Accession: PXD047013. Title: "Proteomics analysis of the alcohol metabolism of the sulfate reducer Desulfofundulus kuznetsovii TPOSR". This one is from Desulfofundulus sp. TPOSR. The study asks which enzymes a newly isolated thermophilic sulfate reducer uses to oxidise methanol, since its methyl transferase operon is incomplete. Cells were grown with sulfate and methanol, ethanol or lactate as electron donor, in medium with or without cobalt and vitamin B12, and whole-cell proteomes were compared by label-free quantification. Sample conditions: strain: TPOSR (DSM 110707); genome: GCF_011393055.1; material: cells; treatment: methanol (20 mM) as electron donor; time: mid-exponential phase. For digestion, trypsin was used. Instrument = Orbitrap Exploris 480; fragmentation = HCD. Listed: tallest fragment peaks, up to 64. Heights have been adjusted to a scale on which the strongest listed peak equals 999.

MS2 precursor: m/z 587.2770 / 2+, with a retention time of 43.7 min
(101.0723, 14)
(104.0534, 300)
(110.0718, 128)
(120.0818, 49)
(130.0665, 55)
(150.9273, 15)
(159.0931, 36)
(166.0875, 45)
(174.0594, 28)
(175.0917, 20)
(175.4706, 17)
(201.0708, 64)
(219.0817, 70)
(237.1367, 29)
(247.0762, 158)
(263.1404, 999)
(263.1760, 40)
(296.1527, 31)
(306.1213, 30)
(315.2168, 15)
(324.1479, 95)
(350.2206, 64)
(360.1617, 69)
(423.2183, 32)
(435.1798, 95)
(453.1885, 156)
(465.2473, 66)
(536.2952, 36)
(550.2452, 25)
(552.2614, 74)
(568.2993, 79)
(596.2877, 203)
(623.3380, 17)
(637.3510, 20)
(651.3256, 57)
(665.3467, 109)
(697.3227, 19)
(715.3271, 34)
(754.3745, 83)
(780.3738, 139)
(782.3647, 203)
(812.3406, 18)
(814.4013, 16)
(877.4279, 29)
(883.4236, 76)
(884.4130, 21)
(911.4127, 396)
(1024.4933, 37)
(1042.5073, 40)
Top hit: MDLVHWEPF
Probability correct: 99%
Other possibilities: n/a
Observed mass: 1172.539 Da
Order not shown by the fragments: none
Annotated peaks: 104.0534: immonium M | 110.0718: immonium H | 120.0818: immonium F | 159.0931: immonium W | 166.0875: y1 | 219.0817: a2 | 237.1367: internal VH | 247.0762: b2 | 263.1404: y2 | 296.1527: internal HW-CO | 324.1479: internal HW | 350.2206: internal LVH | 360.1617: b3 | 423.2183: internal VHW | 435.1798: internal HWE-H2O | 453.1885: internal HWE | 465.2473: internal DLVH | 550.2452: internal HWEP | 552.2614: internal VHWE | 568.2993: a5 | 596.2877: b5 | 715.3271: y5 | 754.3745: a6 | 782.3647: b6 | 814.4013: y6 | 883.4236: a7 | 911.4127: b7 | 1024.4933: y8-H2O | 1042.5073: y8